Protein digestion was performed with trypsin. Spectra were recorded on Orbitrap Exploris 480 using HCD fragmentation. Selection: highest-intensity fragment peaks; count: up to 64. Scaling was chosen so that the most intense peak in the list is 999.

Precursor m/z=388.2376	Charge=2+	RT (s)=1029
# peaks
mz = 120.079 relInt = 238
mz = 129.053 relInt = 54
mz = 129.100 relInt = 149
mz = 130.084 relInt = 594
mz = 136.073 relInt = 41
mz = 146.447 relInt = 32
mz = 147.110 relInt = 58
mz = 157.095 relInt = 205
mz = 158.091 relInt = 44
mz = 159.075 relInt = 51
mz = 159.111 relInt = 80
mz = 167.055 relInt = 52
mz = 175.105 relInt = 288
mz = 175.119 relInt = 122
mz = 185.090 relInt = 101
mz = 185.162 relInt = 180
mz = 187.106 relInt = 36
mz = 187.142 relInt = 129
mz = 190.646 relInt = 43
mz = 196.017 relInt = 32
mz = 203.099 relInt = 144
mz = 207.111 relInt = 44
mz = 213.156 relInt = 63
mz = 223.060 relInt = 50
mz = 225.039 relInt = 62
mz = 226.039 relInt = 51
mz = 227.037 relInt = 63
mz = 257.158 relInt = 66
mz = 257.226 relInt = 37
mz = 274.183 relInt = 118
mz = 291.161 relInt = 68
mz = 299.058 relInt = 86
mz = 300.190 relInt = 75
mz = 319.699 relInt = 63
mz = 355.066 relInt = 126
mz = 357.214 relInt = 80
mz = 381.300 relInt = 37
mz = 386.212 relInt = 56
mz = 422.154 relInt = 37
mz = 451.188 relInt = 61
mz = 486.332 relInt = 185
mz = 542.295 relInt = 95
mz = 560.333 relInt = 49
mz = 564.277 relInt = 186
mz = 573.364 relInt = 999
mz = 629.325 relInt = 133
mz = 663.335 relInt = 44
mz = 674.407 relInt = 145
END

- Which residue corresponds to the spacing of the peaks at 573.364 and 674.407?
  Gap of 101.043 observed, consistent with residue mass 101.048 for threonine (T).

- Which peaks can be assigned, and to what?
  y2 +VR: 274.183
y4 +VL: 486.332
y5 +S: 573.364
y6 +T: 674.407
b2 +TT: 203.099
y1-NH3: 158.091
y2-NH3: 257.158
b2-H2O: 185.090
a2: 175.105

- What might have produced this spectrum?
  TTSVLVR
Conf.: 99%

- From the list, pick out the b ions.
  b2.

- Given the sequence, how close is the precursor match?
  Taking 388.2373 as the calculated m/z, the error equals +0.9 ppm.

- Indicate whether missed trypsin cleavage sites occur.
  No.